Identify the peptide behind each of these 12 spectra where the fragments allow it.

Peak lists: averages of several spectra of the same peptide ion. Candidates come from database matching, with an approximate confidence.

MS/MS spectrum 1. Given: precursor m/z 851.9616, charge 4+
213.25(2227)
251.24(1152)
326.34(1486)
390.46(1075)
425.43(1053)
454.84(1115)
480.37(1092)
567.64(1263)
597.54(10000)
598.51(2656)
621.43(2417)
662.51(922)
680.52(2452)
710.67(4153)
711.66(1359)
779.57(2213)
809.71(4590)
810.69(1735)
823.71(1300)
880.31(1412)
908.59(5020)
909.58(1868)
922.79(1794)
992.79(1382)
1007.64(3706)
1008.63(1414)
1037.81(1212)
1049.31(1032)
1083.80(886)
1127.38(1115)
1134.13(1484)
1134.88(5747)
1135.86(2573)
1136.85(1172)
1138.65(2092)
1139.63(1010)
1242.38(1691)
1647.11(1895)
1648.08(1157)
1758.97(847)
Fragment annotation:
y5+ 597.54
y6+ +I 710.67
y7+ +V 809.71
y8+ +I 922.79
y9+ +D 1037.81
y10+ +P 1134.88
y15+ 1647.11
y21++ 1134.13
b2+ +HL 251.24
b5+ +GGD 480.37
b7+ +SI 680.52
b8+ +V 779.57
b8++ 390.46
b9+ +E 908.59
b9++ 454.84
b10+ +V 1007.64
b11+ +M 1138.65
b16++ 823.71
b17+ +L 1758.97
b17++ 880.31
b19++ +PQ 992.79
b20++ +L 1049.31
b24++ 1242.38
b21-H2O++ 1083.80
b22-H2O++ 1127.38
y5+ 13C 598.51
y6+ 13C 711.66
y7+ 13C 810.69
b9+ 13C 909.58
b10+ 13C 1008.63
y10+ 13C 1135.86
b11+ 13C 1139.63
y15+ 13C 1648.08
Putative peptide: HLGGDSIVEVMPSEGHLPQLSSPDIVIPVLLR
Match probability: 99%
Runners-up: none
Cleavages seen: 17 of 31

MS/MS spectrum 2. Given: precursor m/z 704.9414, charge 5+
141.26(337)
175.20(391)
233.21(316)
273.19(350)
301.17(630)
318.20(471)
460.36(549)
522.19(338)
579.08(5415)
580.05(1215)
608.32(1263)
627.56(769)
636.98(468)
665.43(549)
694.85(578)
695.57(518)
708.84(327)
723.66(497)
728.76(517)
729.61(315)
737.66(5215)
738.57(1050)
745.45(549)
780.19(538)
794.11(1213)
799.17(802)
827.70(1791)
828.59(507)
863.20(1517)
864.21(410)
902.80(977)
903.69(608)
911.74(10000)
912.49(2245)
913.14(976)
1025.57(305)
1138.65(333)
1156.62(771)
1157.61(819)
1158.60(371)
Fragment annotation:
y1+ +R 175.20
y3+ +RE 460.36
y9+ 1157.61
y10++ +D 636.98
y13++ +PNI 799.17
y14++ +G 827.70
y15++ +A 863.20
y16++ +P 911.74
b2+ +HY 301.17
b5+ +YGS 608.32
b6+ +H 745.45
b10+ 1156.62
b10++ 579.08
b11++ +P 627.56
b12++ +Y 708.84
b13++ +G 737.66
b14++ +I 794.11
b10-H2O+ 1138.65
a2+ 273.19
y16-H2O++ or y16-NH3++ 902.80
y9+ 13C 1158.60
Putative peptide: HYYGSHPSINPYGIIPAGPNIDYNAPHDRER
Match probability: 99%
Runners-up: none
Cleavages seen: 16 of 30

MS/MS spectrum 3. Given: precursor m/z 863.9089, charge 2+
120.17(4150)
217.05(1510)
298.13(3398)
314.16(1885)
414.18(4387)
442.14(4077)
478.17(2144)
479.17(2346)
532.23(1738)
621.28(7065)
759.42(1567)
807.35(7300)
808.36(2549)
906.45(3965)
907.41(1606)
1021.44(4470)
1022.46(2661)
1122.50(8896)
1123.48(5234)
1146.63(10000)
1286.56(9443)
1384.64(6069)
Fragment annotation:
y6+ 621.28
y7+ +W 807.35
y8+ +V 906.45
y9+ +D 1021.44
y10+ +T 1122.50
y12+ +VY 1384.64
b5+ 442.14
y3-H2O+ 314.16
y5-H2O+ 532.23
a5+ 414.18
y7+ 13C 808.36
y8+ 13C 907.41
y9+ 13C 1022.46
y10+ 13C 1123.48
Putative peptide: GADVVYTDVWASMGQK
Match probability: 90%
Runners-up: none
Cleavages seen: 7 of 15

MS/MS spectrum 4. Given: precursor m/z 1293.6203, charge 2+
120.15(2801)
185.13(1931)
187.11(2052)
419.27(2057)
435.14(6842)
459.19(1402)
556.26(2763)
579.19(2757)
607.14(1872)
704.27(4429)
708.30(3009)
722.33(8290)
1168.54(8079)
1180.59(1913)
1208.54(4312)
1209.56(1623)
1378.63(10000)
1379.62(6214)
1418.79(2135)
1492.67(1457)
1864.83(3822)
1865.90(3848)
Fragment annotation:
y3+ +FPR 419.27
y4+ +C[Carbamidomethyl] 579.19
y5+ +E 708.30
y9+ 1168.54
y11+ +PL 1378.63
y15+ 1864.83
b7+ 722.33
b11+ 1208.54
b13+ +PL 1418.79
b4-H2O+ 435.14
b7-H2O+ 704.27
a11+ 1180.59
F immonium 120.15
b11+ 13C 1209.56
y11+ 13C 1379.62
y15+ 13C 1865.90
Putative peptide: HTVDPTAPEFLPLPSFEEC[Carbamidomethyl]FPR
Match probability: 90%
Runners-up: none
Cleavages seen: 6 of 21

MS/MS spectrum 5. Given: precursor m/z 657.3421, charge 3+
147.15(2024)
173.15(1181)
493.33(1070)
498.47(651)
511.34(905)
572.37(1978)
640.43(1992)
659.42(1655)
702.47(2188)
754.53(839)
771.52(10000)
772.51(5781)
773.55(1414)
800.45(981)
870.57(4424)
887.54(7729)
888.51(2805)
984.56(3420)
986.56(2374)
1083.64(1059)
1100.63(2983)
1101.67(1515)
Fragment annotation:
y1+ +K 147.15
y4+ +VYY 572.37
y6+ +VT 772.51
y7+ +D 887.54
y8+ +V 986.56
y9+ +N 1100.63
y14++ 800.45
b7+ 771.52
b8+ +V 870.57
b9+ +N 984.56
b10+ +V 1083.64
b12-H2O++ or b6-H2O+ 640.43
y6-H2O+ or b7-NH3+ 754.53
y6+ 13C 773.55
y7+ 13C 888.51
y9+ 13C 1101.67
Putative peptide: KLEDGDIVNVDVTVYYK
Match probability: 99%
Runners-up: none
Cleavages seen: 8 of 16

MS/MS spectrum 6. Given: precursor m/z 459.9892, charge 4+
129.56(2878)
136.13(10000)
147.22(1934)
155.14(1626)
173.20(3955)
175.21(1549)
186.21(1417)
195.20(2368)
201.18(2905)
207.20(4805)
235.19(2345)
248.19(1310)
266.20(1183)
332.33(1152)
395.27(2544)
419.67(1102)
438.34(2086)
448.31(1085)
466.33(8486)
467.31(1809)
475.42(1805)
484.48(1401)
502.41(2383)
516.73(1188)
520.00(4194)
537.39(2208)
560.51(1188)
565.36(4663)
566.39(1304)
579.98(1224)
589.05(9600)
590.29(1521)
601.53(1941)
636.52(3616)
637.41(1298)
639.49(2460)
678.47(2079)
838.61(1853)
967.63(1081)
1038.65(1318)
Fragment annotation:
y1+ +K 147.22
y3+ +GK 332.33
y5+ +GI 502.41
y6+ +H 639.49
y8+ +AQ 838.61
y9+ +E 967.63
y9++ 484.48
y10+ +A 1038.65
y10++ 520.00
y11++ +Y 601.53
b2+ +HG 195.20
b3+ +A 266.20
b4+ +E 395.27
b5+ +A 466.33
b6+ +V 565.36
b7+ +A 636.52
y9-H2O++ 475.42
b3-H2O+ 248.19
b5-H2O+ 448.31
a5+ 438.34
a6+ 537.39
Y immonium 136.13
b5+ 13C 467.31
b6+ 13C 566.39
b7+ 13C 637.41
Putative peptide: HGAEAVAYAEAQHGIGKK
Match probability: 99%
Runners-up: none
Cleavages seen: 13 of 17

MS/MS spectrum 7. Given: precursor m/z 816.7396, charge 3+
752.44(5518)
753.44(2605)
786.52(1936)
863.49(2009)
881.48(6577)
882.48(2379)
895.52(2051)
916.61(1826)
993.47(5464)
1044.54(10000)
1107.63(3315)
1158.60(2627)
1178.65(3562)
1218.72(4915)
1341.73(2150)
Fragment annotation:
y6+ 752.44
y7+ +E 881.48
y8+ +Y 1044.54
y11+ +ALL 1341.73
b12+ 1107.63
b13+ +A 1178.65
y7-H2O+ 863.49
y6+ 13C 753.44
y7+ 13C 882.48
Putative peptide: IAVGAEVDGHSAALLYESEDFVR
Match probability: 60%
Runners-up: none of these (40%)

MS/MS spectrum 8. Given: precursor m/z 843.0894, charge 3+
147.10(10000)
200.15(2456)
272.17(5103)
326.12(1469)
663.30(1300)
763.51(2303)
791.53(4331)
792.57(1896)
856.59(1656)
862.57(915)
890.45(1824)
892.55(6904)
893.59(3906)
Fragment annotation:
y1+ +Q 147.10
b7+ 791.53
b8+ +T 892.55
y9-H2O+ 856.59
b15++ or a7+ 763.51
b7+ 13C 792.57
b8+ 13C 893.59
Putative peptide: KHELAVLTPAASGSYQQGQAGSAQQ
Match probability: 60%
Runners-up: none of these (40%)

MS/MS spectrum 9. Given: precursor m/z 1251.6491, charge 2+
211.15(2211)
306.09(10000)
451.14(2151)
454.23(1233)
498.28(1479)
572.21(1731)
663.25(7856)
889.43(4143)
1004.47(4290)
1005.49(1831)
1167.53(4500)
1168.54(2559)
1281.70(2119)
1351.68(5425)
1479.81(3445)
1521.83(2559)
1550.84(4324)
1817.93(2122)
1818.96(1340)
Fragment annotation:
y2+ +MR 306.09
y5+ +LED 663.25
y7+ +LI 889.43
y8+ +D 1004.47
y9+ +Y 1167.53
y11+ +AL 1351.68
y12+ +Q 1479.81
y13+ +A 1550.84
y16+ +GPI 1817.93
y9+ 13C 1168.54
y16+ 13C 1818.96
Putative peptide: IIGSGQEGPIAQALYDLILEDMR
Match probability: 90%
Runners-up: none
Cleavages seen: 9 of 22

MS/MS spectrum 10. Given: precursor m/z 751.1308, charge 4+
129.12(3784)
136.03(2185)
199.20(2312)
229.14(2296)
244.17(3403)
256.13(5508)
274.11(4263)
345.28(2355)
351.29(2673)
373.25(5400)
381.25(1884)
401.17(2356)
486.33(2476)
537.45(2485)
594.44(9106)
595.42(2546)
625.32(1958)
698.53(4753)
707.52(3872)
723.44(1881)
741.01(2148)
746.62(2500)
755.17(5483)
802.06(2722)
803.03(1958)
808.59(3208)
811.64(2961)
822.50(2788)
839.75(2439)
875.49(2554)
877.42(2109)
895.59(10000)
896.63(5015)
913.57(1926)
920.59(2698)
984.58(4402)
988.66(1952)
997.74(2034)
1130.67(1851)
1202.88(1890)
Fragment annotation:
y2+ +PK 244.17
y3+ +H 381.25
y5+ +GV 537.45
y6+ +G 594.44
y7+ +L 707.52
y8+ +T 808.59
y9+ +S 895.59
y23+++ 802.06
y24+++ +L 839.75
y25+++ +I 877.42
b3+ +GSE 274.11
b4+ +V 373.25
b5+ +I 486.33
b19++ 997.74
b24+++ 822.50
b27+++ +GVH 920.59
y1-H2O+ 129.12
b3-H2O+ 256.13
b19-H2O++ 988.66
a4+ 345.28
Y immonium 136.03
y6+ 13C 595.42
y9+ 13C 896.63
Putative peptide: GSEVILGDDSHIHLYENGGISTLGGVHPK
Match probability: 90%
Runners-up: none
Cleavages seen: 12 of 28

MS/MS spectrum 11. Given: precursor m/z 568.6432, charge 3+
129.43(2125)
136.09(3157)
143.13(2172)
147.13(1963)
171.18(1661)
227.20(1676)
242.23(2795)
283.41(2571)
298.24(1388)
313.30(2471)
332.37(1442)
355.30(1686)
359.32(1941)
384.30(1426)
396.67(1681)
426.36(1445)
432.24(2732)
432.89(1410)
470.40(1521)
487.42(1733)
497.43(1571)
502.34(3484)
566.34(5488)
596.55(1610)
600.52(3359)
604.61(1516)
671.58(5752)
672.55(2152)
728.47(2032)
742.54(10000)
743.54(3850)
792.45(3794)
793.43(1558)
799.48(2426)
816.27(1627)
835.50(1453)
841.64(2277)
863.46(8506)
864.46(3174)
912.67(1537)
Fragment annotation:
y1+ +K 147.13
y3+ +LV 359.32
y4+ +Q 487.42
y5+ +L 600.52
y6+ +A 671.58
y7+ +A 742.54
y8+ +V 841.64
y9+ +A 912.67
b4+ 566.34
b5++ +P 332.37
b6+ +E 792.45
b6++ 396.67
b7+ +A 863.46
b7++ 432.24
y4-NH3+ 470.40
y6+ 13C 672.55
y7+ 13C 743.54
b6+ 13C 793.43
b7+ 13C 864.46
Putative peptide: FRM[Oxidation]DPEAVAALQLVK
Match probability: 99%
Runners-up: none
Cleavages seen: 10 of 14

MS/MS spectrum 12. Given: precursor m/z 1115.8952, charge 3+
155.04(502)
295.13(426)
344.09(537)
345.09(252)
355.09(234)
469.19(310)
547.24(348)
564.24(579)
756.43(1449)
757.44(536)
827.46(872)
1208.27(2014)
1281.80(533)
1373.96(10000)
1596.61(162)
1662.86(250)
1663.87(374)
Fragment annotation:
y8+ 756.43
y9+ +A 827.46
y17+ 1662.86
y24++ 1208.27
y25++ +F 1281.80
y27++ +PS 1373.96
b2+ +GP 155.04
b4-H2O+ 295.13
b6-H2O+ 469.19
y8+ 13C 757.44
Putative peptide: GPASSSLPSFPTRPTSLPESSNFSSAPVGSGLAR
Match probability: 60%
Runners-up: none of these (40%)

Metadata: Sample source (organism): Zea mays. Acquired with HCD fragmentation. Low-resolution MS/MS; allow 0.5 m/z on fragment masses.